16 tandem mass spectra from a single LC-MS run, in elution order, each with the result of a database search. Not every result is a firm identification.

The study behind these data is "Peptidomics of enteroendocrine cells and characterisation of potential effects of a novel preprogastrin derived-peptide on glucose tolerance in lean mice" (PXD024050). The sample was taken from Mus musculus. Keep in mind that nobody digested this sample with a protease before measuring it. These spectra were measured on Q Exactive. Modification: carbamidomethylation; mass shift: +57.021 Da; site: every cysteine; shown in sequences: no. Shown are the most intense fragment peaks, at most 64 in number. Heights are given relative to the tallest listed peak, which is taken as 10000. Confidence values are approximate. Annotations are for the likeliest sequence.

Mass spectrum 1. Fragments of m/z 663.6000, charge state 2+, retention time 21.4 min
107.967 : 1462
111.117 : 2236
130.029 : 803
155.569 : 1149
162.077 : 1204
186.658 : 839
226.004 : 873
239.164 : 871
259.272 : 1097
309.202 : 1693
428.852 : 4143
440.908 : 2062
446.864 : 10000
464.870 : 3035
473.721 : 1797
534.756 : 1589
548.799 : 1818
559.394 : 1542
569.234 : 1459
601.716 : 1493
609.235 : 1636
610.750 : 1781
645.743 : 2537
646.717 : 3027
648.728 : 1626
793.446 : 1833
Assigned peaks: none
Candidates, best first: no peptide assigned

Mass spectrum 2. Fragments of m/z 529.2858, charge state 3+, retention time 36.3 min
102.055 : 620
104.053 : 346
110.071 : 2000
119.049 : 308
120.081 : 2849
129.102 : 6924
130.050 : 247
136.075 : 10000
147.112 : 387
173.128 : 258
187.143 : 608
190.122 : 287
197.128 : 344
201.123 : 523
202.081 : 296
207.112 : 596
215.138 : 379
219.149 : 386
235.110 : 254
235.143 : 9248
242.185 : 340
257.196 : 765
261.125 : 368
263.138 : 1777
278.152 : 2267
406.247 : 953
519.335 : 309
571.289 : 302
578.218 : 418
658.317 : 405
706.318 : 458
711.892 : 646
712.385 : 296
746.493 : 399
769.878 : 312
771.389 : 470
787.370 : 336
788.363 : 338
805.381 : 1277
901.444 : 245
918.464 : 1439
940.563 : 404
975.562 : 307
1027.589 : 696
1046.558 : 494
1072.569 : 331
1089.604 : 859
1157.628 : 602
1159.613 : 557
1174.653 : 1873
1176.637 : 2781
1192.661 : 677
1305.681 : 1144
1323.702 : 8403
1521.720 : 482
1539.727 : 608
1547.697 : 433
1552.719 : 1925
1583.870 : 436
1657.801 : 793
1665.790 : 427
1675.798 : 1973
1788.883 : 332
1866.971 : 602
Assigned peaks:
278.15	y2
406.25	y3
519.34	y4
746.49	y6
975.56	y8
1089.60	y9
1176.64	y10
1323.70	y11
711.89	y12++
263.14	b2
261.13	y2-NH3
1072.57	y9-NH3
1159.61	y10-NH3
235.14	a2
202.08	int SN
242.19	int IK
257.20	int KK
104.05	M immonium
120.08	F immonium
136.08	Y immonium
Candidates, best first:
  YVFSNNDKVIKKM	very strong, 99%
Monoisotopic mass: 1584.8334 Da
Stretches of unproven order: N6-D7, K8-V9, K12-M13

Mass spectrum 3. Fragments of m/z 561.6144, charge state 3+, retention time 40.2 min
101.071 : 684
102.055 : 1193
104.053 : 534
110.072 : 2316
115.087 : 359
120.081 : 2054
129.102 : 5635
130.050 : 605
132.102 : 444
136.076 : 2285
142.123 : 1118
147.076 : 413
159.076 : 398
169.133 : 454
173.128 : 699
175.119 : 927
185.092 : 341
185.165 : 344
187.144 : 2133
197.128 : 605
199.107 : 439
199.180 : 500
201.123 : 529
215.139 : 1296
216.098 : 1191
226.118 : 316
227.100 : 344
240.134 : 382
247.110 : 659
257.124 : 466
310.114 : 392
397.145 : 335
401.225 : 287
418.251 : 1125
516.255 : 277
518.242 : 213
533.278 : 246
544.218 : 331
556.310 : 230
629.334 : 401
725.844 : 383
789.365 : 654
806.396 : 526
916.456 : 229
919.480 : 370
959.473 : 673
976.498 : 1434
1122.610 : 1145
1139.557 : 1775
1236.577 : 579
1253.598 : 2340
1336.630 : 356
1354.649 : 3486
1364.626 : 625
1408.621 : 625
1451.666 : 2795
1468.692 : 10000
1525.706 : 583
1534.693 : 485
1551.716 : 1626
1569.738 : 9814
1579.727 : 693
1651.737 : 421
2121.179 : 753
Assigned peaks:
175.12	y1
418.25	y3
533.28	y4
806.40	y6
919.48	y7
976.50	y8
1139.56	y9
1253.60	y10
1354.65	y11
1468.69	y12
1569.74	y13
215.14	b2
401.23	y3-NH3
516.26	y4-NH3
629.33	y5-NH3
789.37	y6-NH3
959.47	y8-NH3
1236.58	y10-NH3
1336.63	y11-H2O
1451.67	y12-NH3
725.84	y12-H2O++
1551.72	y13-H2O
197.13	b2-H2O
187.14	a2
216.10	int TN
136.08	Y immonium
Candidates, best first:
  ITNTNYGICLDSRR	very strong, 99%
Monoisotopic mass: 1681.8206 Da
Stretches of unproven order: C9-L10, S12-R13

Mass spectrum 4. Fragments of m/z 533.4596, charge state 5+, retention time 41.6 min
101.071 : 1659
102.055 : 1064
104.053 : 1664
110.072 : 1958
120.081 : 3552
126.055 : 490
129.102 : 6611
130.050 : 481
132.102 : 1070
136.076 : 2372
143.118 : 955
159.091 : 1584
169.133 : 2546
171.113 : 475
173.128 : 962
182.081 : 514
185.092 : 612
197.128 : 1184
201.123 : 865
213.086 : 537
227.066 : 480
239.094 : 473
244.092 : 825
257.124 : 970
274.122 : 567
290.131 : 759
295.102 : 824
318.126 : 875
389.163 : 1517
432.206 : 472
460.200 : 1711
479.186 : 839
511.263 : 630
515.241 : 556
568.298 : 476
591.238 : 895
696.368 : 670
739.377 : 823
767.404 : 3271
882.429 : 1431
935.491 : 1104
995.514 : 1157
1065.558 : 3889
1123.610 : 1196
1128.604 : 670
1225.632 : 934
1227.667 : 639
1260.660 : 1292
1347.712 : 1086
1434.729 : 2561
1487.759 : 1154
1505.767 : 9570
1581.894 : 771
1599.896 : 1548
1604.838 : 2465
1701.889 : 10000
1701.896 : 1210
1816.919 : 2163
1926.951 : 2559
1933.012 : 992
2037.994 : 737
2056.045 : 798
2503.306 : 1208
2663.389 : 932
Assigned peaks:
696.37	y5
767.40	y6
882.43	y7
995.51	y8
1123.61	y9
1260.66	y10
1434.73	y12
1505.77	y13
1604.84	y14
1701.89	y15
1816.92	y16
318.13	b2
389.16	b3
460.20	b4
591.24	b5
130.05	y1-H2O
1487.76	y13-H2O
1926.95	y17-H2O
290.13	a2
432.21	a4
143.12	int VA-CO
169.13	int PV-CO
171.11	int VA
185.09	int DP-CO
197.13	int PV
213.09	int DP
244.09	int QD
257.12	int QQ
274.12	int MAA
101.07	Q immonium
102.06	E immonium
104.05	M immonium
110.07	H immonium
136.08	Y immonium
159.09	W immonium
Candidates, best first:
  WMAAMQQDPVASSHKIDAKTYRE	very strong, 99%
Monoisotopic mass: 2662.2632 Da
Stretches of unproven order: W1-M2, K19-E23

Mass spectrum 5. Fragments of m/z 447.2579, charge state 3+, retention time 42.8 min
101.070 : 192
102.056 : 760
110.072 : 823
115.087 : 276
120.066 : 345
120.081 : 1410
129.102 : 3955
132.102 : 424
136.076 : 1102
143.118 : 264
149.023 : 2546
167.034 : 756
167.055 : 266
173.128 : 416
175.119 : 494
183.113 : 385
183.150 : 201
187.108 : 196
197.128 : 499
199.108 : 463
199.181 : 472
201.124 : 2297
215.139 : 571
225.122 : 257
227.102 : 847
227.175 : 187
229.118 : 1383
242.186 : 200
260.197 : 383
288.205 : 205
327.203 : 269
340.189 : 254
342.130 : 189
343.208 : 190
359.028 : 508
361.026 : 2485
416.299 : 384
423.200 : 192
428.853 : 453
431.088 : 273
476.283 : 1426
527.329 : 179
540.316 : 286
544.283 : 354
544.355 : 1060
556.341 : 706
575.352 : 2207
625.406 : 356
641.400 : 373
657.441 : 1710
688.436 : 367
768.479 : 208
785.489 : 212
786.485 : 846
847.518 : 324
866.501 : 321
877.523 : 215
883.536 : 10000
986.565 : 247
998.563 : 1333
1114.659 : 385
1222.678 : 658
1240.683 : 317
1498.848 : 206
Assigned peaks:
175.12	y1
288.21	y2
416.30	y3
544.36	y4
657.44	y5
786.49	y6
883.54	y7
998.56	y8
1240.68	y10
229.12	b2
527.33	y4-NH3
768.48	y6-H2O
1222.68	y10-H2O
201.12	a2
199.11	int PE-CO
227.10	int PE
242.19	int KI
340.19	int PEI
342.13	int DPE
101.07	Q immonium
102.06	E immonium
Candidates, best first:
  VEIDPEIQKIR	very strong, 99%
Monoisotopic mass: 1338.7507 Da
Stretches of unproven order: none

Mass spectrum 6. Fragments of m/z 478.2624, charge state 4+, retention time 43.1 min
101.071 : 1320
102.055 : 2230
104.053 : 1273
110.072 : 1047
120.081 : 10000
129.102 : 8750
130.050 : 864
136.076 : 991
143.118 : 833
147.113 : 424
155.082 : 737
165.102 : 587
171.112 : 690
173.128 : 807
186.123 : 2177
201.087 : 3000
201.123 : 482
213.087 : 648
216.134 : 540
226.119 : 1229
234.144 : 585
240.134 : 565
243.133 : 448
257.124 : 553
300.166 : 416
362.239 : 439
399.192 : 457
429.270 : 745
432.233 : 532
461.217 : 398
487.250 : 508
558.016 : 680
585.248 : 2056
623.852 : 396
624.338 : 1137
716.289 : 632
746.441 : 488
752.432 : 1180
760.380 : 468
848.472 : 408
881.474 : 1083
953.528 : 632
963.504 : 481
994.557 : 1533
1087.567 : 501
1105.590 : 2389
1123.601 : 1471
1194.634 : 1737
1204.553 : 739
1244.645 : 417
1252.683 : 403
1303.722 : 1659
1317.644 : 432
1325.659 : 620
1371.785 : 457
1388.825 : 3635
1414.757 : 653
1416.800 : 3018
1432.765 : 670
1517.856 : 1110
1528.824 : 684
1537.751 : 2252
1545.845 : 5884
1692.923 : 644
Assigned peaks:
186.12	b2
300.17	b3
963.50	b10
623.85	b13++
1303.72	b14
1416.80	b15
1545.85	b16
1692.92	b17
201.09	y2-NH3
760.38	y7-NH3
1528.82	b16-NH3
1517.86	a16
101.07	Q immonium
102.06	E immonium
110.07	H immonium
120.08	F immonium
Candidates, best first:
  GKNVNAGGHKLGLGLEFQA	strong, 90%
Monoisotopic mass: 1909.0170 Da
Stretches of unproven order: G1-K2, V4-K10, L11-L13, Q18-A19

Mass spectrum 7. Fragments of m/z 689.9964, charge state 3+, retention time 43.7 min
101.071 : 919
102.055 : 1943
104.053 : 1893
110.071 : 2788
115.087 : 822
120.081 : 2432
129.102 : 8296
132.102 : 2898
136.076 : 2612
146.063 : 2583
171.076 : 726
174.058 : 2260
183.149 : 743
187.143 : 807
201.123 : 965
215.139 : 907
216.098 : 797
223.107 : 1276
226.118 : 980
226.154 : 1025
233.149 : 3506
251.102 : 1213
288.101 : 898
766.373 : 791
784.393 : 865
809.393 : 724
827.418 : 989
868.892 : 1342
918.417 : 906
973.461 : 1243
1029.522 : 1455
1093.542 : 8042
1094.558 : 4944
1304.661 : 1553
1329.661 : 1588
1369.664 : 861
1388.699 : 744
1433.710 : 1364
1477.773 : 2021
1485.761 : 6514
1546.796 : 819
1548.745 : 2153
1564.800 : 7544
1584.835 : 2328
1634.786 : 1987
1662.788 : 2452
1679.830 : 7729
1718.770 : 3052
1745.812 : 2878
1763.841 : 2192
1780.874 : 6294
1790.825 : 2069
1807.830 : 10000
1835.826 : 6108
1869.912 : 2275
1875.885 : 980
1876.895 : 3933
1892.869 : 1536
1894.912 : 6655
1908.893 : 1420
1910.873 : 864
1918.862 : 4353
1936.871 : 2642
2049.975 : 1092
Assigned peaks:
132.10	y1
233.15	y2
1477.77	y14
1564.80	y15
1679.83	y16
1780.87	y17
1894.91	y18
174.06	b1
288.10	b2
1835.83	b17
918.42	b17++
1936.87	b18
215.14	y2-H2O
1546.80	y15-H2O
1662.79	y16-NH3
1763.84	y17-NH3
1876.90	y18-H2O
1918.86	b18-H2O
146.06	a1
1807.83	a17
201.12	int VT
216.10	int NT
104.05	M immonium
Candidates, best first:
  (+42.01)-MNTDSGGCARKRAAMSVTL	strong, 90%
Monoisotopic mass: 2066.9660 Da
Stretches of unproven order: G6-V17

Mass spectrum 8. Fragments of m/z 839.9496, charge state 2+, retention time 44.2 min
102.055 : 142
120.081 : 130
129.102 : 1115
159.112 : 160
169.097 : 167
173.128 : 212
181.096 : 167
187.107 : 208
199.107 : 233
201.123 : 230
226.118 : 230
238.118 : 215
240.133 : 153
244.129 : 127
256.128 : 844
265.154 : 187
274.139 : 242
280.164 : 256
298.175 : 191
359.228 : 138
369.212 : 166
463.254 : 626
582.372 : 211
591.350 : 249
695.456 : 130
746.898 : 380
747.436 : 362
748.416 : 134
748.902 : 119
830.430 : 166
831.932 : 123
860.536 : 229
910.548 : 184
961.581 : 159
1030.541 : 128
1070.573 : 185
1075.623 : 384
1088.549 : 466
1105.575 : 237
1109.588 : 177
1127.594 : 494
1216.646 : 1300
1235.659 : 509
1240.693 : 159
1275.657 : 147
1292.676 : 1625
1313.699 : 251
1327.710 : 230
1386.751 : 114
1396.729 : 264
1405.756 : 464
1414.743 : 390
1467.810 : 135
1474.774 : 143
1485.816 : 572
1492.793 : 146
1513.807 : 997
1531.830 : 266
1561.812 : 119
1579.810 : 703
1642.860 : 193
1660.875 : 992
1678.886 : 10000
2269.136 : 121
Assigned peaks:
265.15	y2
463.25	y4
591.35	y5
860.54	y7
961.58	y8
1075.62	y9
1235.66	y10
1292.68	y11
1405.76	y12
1492.79	y13
746.90	y13++
1579.81	y14
187.11	b2
274.14	b3
1088.55	b10
1216.65	b11
1313.70	b12
1414.74	b13
1513.81	b14
1275.66	y11-NH3
1474.77	y13-H2O
1561.81	y14-H2O
169.10	b2-H2O
256.13	b3-H2O
369.21	b4-H2O
1396.73	b13-H2O
748.90	b14-NH3++
159.11	a2
1386.75	a13
1485.82	a14
1678.89	p
280.16	int PTV-H2O
298.18	int PTV
120.08	F immonium
Candidates, best first:
  VSSLGCNTLRKPTVF	very strong, 99%
Monoisotopic mass: 1677.8872 Da
Stretches of unproven order: L9-R10

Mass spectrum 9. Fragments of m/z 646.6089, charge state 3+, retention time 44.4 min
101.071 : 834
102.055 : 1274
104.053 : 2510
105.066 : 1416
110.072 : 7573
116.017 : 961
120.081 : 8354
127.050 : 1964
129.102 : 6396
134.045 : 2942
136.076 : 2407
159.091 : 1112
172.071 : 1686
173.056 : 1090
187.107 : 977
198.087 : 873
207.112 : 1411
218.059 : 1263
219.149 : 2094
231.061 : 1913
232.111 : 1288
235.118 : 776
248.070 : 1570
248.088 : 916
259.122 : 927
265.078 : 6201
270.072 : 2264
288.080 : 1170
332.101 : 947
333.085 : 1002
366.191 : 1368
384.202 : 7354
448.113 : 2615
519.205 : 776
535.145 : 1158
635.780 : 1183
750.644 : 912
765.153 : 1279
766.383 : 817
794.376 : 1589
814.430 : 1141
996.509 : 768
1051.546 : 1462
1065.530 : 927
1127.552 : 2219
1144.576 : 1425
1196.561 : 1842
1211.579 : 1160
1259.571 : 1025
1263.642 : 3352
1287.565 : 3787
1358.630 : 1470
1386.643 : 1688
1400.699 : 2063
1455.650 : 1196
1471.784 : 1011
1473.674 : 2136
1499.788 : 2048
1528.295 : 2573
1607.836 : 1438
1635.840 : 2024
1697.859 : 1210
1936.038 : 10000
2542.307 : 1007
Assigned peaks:
134.05	y1
248.09	y2
384.20	b3
996.51	b8
1127.55	b9
1287.57	b10
1386.64	b11
1473.67	b12
231.06	y2-NH3
288.08	y3-NH3
448.11	y4-NH3
535.15	y5-NH3
366.19	b3-H2O
635.78	b10-NH3++
1455.65	b12-H2O
219.15	a2
172.07	int GN
187.11	int VS
218.06	int CG
235.12	int HP
248.07	int SC
332.10	int CGN
519.21	int WNSM
104.05	M immonium
110.07	H immonium
120.08	F immonium
159.09	W immonium
Candidates, best first:
  FVHPKWNSMCVSCGND	very strong, 99%
Monoisotopic mass: 1936.8019 Da
Stretches of unproven order: F1-H3, P4-S8, C13-G14

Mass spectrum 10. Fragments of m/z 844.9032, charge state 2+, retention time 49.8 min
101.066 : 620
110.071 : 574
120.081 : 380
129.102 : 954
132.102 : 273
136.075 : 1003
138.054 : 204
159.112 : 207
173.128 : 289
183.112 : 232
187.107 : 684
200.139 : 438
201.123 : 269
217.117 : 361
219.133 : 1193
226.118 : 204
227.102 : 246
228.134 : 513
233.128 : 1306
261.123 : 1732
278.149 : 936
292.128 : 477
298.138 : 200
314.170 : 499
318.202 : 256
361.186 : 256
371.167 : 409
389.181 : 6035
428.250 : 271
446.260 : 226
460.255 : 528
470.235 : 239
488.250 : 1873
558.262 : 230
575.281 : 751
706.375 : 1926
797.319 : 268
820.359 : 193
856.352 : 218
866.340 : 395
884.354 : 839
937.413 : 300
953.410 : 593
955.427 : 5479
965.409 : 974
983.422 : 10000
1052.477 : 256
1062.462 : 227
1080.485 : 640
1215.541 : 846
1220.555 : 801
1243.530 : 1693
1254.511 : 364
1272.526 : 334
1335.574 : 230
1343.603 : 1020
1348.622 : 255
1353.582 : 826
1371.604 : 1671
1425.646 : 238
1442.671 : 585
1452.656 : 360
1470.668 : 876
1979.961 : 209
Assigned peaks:
132.10	y1
219.13	y2
318.20	y3
446.26	y4
706.38	y6
797.32	b6
884.35	b7
983.42	b8
1080.49	b9
1243.53	b10
1371.60	b11
1470.67	b12
201.12	y2-H2O
428.25	y4-H2O
866.34	b7-H2O
965.41	b8-H2O
1062.46	b9-H2O
1353.58	b11-H2O
1452.66	b12-H2O
955.43	a8
1052.48	a9
1215.54	a10
1343.60	a11
1442.67	a12
159.11	int SV-CO
187.11	int SV
200.14	int QV-CO
228.13	int QV
233.13	int PY-CO
261.12	int PY
292.13	int YQ
389.18	int PYQ
488.25	int VPYQ
575.28	int PYQVS
136.08	Y immonium
Candidates, best first:
  YTCRESSVPYQVSL	very strong, 99%
Monoisotopic mass: 1687.7876 Da
Stretches of unproven order: Y1-S6

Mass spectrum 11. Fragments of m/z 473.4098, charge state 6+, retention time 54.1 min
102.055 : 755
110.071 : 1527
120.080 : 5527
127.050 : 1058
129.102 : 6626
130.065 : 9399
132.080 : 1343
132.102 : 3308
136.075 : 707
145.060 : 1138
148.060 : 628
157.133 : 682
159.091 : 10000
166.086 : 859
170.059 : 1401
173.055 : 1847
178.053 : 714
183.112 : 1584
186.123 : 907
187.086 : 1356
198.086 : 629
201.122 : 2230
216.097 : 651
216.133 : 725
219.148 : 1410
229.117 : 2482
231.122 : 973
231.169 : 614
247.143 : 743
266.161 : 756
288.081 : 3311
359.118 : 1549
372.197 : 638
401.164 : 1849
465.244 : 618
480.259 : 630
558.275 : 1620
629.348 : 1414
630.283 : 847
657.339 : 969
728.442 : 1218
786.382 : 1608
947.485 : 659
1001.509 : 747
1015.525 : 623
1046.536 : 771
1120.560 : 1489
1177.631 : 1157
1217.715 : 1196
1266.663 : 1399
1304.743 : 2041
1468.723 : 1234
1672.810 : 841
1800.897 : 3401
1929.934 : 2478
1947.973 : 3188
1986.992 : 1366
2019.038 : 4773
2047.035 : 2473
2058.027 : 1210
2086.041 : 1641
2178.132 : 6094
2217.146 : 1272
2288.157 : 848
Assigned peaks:
132.10	y1
231.17	y2
1177.63	y10
2178.13	y18
229.12	b2
401.16	b4
201.12	a2
288.08	int DGD
359.12	int DGDA
372.20	int TNR
480.26	int FGKF
558.28	int WTNR
102.06	E immonium
110.07	H immonium
120.08	F immonium
159.09	W immonium
Candidates, best first:
  LDGDAWTNRWVESKHKSDFGKFVL	strong, 90%
Monoisotopic mass: 2834.4140 Da
Stretches of unproven order: L1-D2, G3-D4, A5-W6, T7-K14, H15-F22

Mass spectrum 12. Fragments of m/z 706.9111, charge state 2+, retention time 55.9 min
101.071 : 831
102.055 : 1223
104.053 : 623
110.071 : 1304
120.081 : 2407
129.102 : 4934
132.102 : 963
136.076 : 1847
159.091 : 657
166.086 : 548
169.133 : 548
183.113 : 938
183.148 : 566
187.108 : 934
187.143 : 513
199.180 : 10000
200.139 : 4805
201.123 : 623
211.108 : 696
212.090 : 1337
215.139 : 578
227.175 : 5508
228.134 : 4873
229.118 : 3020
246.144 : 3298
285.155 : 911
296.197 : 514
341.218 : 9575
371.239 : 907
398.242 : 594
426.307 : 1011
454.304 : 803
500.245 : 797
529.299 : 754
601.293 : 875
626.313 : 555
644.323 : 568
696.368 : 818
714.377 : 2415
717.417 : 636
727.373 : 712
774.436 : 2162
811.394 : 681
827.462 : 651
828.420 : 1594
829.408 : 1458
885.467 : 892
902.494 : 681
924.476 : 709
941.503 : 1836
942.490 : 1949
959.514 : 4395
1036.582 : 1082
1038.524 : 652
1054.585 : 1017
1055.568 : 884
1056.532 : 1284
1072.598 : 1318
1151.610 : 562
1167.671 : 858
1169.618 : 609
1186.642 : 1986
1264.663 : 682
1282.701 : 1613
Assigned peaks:
132.10	y1
246.14	y2
717.42	y6
774.44	y7
902.49	y8
959.51	y9
1072.60	y10
1186.64	y11
227.18	b2
341.22	b3
454.30	b4
1054.59	b10
1167.67	b11
228.13	y2-H2O
229.12	y2-NH3
885.47	y8-NH3
941.50	y9-H2O
942.49	y9-NH3
1055.57	y10-NH3
1169.62	y11-NH3
1282.70	y12-NH3
1036.58	b10-H2O
199.18	a2
426.31	a4
187.14	int TL-CO
215.14	int TL
285.16	int NLG
398.24	int INLG
101.07	Q immonium
102.06	E immonium
Candidates, best first:
  LINLGQGKETLNL	very strong, 99%
Monoisotopic mass: 1411.8035 Da
Stretches of unproven order: K8-T10

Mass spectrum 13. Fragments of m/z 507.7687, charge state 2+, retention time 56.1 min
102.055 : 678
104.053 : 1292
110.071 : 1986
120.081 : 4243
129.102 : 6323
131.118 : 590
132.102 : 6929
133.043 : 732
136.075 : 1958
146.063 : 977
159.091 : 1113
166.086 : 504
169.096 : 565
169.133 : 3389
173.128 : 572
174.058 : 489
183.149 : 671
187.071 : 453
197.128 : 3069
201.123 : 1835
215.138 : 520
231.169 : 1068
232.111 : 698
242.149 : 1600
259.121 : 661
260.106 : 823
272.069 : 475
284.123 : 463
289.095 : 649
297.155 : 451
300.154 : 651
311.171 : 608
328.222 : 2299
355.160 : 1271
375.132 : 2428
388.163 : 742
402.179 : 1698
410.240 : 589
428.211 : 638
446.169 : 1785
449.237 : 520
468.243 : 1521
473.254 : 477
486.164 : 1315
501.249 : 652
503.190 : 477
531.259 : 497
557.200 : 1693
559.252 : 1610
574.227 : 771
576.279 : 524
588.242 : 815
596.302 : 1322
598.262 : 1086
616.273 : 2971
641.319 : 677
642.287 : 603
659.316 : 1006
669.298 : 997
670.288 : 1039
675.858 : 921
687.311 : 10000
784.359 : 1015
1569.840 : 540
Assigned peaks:
132.10	y1
231.17	y2
328.22	y3
242.15	b2
402.18	b3
501.25	b4
616.27	b5
687.31	b6
784.36	b7
598.26	b5-H2O
669.30	b6-H2O
670.29	b6-NH3
473.25	a4
659.32	a6
284.12	int DAP
375.13	int CVD
388.16	int QCV
446.17	int CVDA
503.19	int QCVD
133.04	C(cam) immonium
Candidates, best first:
  LQCVDAPVL	very strong, 98%
Monoisotopic mass: 1013.5216 Da
Stretches of unproven order: L1-Q2

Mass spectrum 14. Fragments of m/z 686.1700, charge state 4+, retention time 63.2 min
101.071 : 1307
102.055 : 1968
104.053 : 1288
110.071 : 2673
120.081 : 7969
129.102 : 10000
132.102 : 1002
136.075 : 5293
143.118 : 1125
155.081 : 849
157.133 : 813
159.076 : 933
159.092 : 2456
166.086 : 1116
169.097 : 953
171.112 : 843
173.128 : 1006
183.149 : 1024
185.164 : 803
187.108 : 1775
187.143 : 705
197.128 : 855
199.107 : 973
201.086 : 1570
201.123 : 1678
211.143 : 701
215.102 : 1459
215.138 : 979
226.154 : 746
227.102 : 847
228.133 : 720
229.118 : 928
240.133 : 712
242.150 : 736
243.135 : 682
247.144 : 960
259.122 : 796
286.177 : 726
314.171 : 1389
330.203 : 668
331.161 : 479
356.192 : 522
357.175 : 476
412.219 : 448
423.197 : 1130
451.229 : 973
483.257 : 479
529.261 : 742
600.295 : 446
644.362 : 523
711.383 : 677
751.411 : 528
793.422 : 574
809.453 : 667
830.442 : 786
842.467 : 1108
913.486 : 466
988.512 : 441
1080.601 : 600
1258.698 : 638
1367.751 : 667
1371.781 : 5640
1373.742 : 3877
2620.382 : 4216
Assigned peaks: none
Candidates, best first: no confident match

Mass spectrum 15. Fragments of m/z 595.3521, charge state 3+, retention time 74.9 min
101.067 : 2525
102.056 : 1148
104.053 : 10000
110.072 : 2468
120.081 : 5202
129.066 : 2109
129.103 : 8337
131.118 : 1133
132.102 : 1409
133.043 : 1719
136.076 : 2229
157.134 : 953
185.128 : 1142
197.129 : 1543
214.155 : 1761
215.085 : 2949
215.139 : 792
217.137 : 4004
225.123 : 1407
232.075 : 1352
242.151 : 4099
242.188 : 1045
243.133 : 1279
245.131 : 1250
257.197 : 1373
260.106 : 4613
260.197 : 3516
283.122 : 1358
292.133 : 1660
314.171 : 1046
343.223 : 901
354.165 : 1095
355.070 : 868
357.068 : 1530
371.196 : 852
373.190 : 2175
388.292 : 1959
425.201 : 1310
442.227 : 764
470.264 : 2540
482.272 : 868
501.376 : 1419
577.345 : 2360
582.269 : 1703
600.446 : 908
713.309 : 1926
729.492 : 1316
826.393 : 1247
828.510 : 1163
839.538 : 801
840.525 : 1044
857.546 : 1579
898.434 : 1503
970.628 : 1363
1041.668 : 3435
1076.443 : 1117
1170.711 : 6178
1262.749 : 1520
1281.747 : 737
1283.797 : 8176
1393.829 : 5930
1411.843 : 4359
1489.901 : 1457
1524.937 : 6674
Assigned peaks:
132.10	y1
260.20	y2
388.29	y3
501.38	y4
600.45	y5
729.49	y6
857.55	y7
970.63	y8
1041.67	y9
1170.71	y10
1283.80	y11
1411.84	y12
1524.94	y13
129.07	b2
260.11	b3
373.19	b4
242.19	y2-H2O
839.54	y7-H2O
840.53	y7-NH3
577.35	y10-NH3++
157.13	int AL-CO
185.13	int AL
214.16	int LQ-CO
215.14	int IE-CO
217.14	int ML-CO
225.12	int IE-H2O
242.15	int LQ
243.13	int IE
245.13	int ML
257.20	int KK
314.17	int IEA
442.23	int QIEA
470.26	int LQEV
102.06	E immonium
104.05	M immonium
Candidates, best first:
  GAMLQIEALQEVLKKL	very strong, 99%
Monoisotopic mass: 1783.0277 Da
Stretches of unproven order: G1-A2

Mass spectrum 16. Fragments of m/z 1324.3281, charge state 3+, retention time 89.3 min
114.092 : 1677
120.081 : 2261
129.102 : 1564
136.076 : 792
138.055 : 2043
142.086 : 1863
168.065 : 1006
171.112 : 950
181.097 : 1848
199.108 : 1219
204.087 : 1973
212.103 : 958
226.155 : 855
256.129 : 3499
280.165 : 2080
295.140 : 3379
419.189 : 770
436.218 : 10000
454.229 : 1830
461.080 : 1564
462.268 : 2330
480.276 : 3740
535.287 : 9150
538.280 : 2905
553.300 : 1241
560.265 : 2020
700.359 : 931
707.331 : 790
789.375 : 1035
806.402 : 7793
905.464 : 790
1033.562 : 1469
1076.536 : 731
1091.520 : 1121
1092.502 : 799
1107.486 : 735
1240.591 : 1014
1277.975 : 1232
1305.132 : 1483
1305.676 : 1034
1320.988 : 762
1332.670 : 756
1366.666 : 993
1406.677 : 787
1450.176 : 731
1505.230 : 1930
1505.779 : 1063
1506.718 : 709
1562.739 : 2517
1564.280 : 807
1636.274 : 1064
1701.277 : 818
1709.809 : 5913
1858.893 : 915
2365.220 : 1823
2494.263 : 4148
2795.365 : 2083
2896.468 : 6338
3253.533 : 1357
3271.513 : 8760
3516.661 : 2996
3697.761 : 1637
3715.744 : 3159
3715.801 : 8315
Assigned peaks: none
Candidates, best first: unassigned